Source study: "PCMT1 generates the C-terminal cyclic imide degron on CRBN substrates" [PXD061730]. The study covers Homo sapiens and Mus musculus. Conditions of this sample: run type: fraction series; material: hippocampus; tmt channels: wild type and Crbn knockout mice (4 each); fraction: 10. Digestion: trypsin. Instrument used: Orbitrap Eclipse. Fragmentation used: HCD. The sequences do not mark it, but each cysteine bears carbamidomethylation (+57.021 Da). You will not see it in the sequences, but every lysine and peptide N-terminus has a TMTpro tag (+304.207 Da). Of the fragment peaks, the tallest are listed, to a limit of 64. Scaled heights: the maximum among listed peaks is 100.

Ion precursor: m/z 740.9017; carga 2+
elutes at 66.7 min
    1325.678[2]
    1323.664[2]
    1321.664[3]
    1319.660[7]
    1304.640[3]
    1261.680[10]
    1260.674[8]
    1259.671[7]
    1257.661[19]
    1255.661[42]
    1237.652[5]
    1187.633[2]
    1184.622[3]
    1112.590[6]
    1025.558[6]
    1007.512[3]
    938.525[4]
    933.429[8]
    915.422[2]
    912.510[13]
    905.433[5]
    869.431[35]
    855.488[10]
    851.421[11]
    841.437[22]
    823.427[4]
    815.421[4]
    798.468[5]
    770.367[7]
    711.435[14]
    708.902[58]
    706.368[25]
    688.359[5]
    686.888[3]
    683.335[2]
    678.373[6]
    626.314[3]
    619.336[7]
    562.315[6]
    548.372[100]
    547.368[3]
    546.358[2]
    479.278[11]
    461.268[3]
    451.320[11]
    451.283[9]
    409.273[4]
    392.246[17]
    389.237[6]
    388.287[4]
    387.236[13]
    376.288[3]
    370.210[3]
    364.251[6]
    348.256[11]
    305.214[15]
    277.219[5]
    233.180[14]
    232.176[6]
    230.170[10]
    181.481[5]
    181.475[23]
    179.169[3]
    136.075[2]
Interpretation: SSM[Oxidation]GSYPK, probability 99%
Precursor mass error: -0.0 ppm
Intensity explained: 55%
Bonds covered: 7 of 7
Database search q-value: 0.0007
Taxon: Mus musculus
Assigned peaks:
136.075: imm. Y
305.214: intact tag
364.251: a1
392.246: b1
451.283: a2
451.320: y1
461.268: b2-H2O
479.278: b2
548.372: y2
562.315: b3-CH4SO
619.336: b4-CH4SO
626.314: b3
683.335: b4
706.368: b5-CH4SO
708.902: p-CH4SO++
711.435: y3
770.367: b5
798.468: y4
855.488: y5
869.431: b6-CH4SO
905.433: a6
915.422: b6-H2O
933.429: b6
938.525: y6-CH4SO
1025.558: y7-CH4SO